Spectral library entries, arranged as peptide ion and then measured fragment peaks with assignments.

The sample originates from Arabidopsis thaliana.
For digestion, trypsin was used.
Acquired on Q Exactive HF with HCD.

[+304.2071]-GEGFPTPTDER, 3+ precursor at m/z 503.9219
102.055 -> 9 [Imm-E]
110.072 -> 100
120.081 -> 33 [Imm-F]
136.076 -> 4
167.056 -> 4
171.113 -> 8
173.129 -> 5
175.119 -> 12 [y(1)]
183.113 -> 4
199.108 -> 7
200.139 -> 14
219.555 -> 4
225.098 -> 5
227.103 -> 5
228.135 -> 7
230.171 -> 11
236.067 -> 7
253.094 -> 5
269.161 -> 14
299.062 -> 4
304.162 -> 19 [y(2)]
305.214 -> 13 [whole tag]
307.103 -> 4
348.258 -> 5
349.151 -> 5
376.252 -> 41
378.178 -> 13
382.723 -> 5
388.288 -> 5
391.728 -> 5
404.283 -> 8
405.725 -> 8
414.729 -> 5
415.711 -> 7
422.168 -> 7
434.258 -> 5
451.320 -> 31
453.209 -> 7
461.340 -> 6
462.267 -> 8
471.273 -> 13
477.246 -> 12
488.354 -> 8
489.336 -> 29
491.279 -> 7 [b(2)]
521.290 -> 9
522.357 -> 8
548.301 -> 20 [b(3)]
548.372 -> 4
558.357 -> 6
564.404 -> 4
580.363 -> 4
590.331 -> 5
605.340 -> 5
606.381 -> 4
617.290 -> 13 [y(5)]
624.335 -> 5
634.373 -> 9
667.381 -> 12
673.384 -> 32
695.368 -> 10 [b(4)]
703.342 -> 6
721.351 -> 4
815.387 -> 5 [y(7)]
Assignment confidence: very high, 99%